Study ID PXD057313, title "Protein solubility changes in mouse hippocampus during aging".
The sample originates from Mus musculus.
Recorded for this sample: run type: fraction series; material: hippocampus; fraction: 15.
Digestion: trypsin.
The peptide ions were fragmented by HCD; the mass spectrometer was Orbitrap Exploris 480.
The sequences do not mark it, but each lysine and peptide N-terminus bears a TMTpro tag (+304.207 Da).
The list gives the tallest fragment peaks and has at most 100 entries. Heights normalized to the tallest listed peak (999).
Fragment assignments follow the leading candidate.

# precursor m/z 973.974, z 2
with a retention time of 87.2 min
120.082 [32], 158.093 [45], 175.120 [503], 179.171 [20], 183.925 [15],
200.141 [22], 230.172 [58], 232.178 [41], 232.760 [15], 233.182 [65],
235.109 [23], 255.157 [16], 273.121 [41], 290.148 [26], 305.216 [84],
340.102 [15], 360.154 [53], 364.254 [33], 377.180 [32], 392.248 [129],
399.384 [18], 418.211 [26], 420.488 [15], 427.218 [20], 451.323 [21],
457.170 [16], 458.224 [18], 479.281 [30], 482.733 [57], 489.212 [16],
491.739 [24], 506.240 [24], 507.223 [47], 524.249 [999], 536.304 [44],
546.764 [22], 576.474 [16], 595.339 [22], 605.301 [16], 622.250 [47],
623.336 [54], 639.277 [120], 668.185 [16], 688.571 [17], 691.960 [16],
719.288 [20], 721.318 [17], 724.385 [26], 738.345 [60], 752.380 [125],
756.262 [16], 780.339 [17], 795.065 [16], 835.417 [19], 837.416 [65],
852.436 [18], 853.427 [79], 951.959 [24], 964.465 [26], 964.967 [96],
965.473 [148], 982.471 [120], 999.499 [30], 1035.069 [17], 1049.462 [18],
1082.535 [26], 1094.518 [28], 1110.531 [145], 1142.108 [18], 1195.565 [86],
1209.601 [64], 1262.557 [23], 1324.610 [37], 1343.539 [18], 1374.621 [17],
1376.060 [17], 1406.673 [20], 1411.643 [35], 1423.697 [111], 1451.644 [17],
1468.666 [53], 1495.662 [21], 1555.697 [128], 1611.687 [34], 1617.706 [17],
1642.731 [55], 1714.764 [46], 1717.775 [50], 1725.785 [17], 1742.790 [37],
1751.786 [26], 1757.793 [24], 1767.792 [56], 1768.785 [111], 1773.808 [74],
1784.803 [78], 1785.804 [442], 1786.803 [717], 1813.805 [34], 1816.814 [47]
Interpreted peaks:
y1 +R: 175.120
y2 +D: 290.148
y3 +S: 377.180
y4 +F: 524.249
y5 +D: 639.277
y6 +V: 738.345
y7 +V: 837.416
y8 +Q: 965.473
y9 +E: 1094.518
y10 +T: 1195.565
y11 +E: 1324.610
y12 +S: 1411.643
y13 +G: 1468.666
y14 +S: 1555.697
b1 +S: 392.248
b2 +S: 479.281
b3 +G: 536.304
b4 +S: 623.336
b5 +E: 752.380
b6 +T: 853.427
b7 +E: 982.471
b8 +Q: 1110.531
b9 +V: 1209.601
b11 +VD: 1423.697
y1-NH3: 158.093
y2-NH3: 273.121
y3-NH3: 360.154
y4-H2O: 506.240
y4-NH3: 507.223
y5-NH3: 622.250
y6-NH3: 721.318
y13-NH3: 1451.644
b6-H2O: 835.417
b7-H2O: 964.465
b11-NH3: 1406.673
a1: 364.254
a4: 595.339
a5: 724.385
a8: 1082.535
p-H2O++: 964.967
int FS: 235.109
int TEQV: 458.224
F immonium: 120.082
cleaved tag: 305.216
Rank 1: SSGSETEQVVDFSDR - confident
Mods: only the fixed ones; Monoisotopic mass: 1945.9190 Da; Cleavages seen: 14 of 14; Source protein: Histone acetyltransferase KAT7 (Kat7, Q5SVQ0); Taxon: Mus musculus; Observed mass: 1945.933 Da; Stretches of unproven order: none